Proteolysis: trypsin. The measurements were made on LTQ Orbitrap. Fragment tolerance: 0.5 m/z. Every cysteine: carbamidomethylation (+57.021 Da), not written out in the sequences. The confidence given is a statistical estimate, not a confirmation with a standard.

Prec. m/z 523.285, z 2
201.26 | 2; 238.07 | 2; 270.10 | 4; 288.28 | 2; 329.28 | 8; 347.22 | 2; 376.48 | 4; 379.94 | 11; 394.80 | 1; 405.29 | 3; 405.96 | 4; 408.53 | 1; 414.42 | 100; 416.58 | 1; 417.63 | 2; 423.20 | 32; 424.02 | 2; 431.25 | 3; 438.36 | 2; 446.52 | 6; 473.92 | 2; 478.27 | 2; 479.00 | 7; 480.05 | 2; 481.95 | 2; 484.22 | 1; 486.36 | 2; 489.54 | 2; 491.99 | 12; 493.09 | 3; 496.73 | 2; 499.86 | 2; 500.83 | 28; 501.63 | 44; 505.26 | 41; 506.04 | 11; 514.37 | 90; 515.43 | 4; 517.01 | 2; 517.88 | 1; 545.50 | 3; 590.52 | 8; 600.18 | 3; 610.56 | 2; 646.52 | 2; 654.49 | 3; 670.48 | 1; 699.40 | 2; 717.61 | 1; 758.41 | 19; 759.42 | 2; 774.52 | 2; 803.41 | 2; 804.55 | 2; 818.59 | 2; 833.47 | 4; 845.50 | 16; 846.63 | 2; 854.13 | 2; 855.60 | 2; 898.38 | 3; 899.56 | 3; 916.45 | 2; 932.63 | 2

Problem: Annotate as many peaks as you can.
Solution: 347.22 = y3; 446.52 = y4; 545.50 = y5; 774.52 = y8; 845.50 = y9; 423.20 = y9++; 201.26 = b2; 329.28 = b4; 501.63 = b6; 414.42 = y9-H2O++; 514.37 = parent-H2O++; 846.63 = y9 M+1

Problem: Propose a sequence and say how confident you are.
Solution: ISAGATVVGDR
ID confidence: highly likely
Competing matches: -